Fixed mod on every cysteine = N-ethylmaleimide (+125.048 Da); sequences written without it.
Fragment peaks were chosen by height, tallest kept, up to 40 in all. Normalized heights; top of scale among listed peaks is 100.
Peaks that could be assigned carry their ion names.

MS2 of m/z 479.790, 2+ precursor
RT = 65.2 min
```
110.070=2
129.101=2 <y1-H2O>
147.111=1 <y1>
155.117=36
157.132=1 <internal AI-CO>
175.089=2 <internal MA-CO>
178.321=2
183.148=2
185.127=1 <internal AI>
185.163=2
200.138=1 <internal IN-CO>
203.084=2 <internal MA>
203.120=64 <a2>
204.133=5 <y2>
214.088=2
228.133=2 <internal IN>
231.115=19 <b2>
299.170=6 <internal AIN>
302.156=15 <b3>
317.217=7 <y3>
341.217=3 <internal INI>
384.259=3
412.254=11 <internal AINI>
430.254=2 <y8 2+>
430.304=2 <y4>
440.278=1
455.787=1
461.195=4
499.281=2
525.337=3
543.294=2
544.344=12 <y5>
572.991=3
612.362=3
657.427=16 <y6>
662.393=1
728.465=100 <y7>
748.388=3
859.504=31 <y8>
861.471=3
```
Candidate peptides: {"VMAINILGK": 0.99}
Chemical formula: C43H79N11O11S
Explained intensity: 81%
Cleavages seen: 8 of 8
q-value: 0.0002

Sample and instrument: Species in the dataset: Yarrowia lipolytica and Rhodotorula toruloides. Recorded for this sample: strain: IFO0880; material: cells; method: label-free data-dependent acquisition, Orbitrap Fusion Lumos. The peptides come from proteins digested with trypsin. Frag. method: HCD.